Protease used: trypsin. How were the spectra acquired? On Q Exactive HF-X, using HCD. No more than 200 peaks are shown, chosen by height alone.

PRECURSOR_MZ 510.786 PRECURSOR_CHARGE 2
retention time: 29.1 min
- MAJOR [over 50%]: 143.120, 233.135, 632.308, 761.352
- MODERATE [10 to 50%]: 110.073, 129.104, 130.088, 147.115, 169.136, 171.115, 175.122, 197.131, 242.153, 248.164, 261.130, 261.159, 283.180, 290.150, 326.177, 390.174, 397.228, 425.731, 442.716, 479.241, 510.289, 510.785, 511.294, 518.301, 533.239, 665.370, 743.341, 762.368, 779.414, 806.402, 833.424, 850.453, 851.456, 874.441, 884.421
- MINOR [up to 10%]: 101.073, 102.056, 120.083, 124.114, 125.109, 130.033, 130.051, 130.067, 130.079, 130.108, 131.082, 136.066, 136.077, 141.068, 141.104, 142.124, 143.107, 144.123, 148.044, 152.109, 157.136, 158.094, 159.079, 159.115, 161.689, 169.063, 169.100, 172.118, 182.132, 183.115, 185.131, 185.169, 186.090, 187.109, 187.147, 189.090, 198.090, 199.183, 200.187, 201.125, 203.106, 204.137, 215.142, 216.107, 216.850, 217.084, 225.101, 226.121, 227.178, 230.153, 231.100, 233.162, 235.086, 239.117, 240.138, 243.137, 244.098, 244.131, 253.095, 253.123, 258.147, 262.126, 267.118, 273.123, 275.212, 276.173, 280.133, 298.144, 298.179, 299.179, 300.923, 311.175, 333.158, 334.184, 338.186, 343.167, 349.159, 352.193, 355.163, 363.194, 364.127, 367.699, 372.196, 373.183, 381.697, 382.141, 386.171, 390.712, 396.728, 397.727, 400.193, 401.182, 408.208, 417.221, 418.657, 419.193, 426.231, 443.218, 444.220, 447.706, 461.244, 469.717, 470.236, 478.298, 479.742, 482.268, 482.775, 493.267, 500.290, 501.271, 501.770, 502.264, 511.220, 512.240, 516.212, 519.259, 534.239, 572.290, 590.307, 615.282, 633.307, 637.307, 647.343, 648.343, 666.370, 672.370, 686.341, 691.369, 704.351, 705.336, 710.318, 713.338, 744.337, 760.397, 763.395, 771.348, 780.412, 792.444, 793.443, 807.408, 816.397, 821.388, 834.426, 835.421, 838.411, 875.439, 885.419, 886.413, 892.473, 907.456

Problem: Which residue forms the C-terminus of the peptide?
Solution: Lysine, written K.

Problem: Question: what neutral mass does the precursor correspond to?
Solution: Subtract 1.00728 from the m/z and multiply the result by 2: 1019.557 Da.

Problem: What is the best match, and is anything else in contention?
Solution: GLANFKENK
Assignment confidence: confident

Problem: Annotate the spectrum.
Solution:
y1	147.12
y2	261.16
y4	518.30
y5	665.37
y6	779.41
y7	850.45
y7^2	425.73
y8^2	482.27
b2	171.12
b3	242.15
y1-H2O	129.10
y1-NH3	130.09
y2-NH3	244.13
y4-H2O	500.29
y4-NH3	501.27
y5-NH3	648.34
y6-NH3^2	381.70
y7-NH3	833.42
y7-NH3^2	417.22
b4-H2O	338.19
b7-NH3^2	372.20
a2	143.12
precursor^2	510.79
int(ANF)	333.16
int(NFKE)	519.26
immonium E	102.06
immonium F	120.08
a2 M+1	144.12
b2 M+1	172.12
y7^2 M+1	426.23
y8^2 M+1	482.78
y5 M+1	666.37
y6 M+1	780.41
y7-NH3 M+1	834.43
y7 M+1	851.46
Probable second peptide in the scan: M(+15.99)LEVNEDR, 2+, precursor 511.24. Ions: y1 175.12, b2 261.13, y2 290.15, b3 390.17, y3 419.19, y4 533.24, y5 632.31, y6 761.35, y7 874.44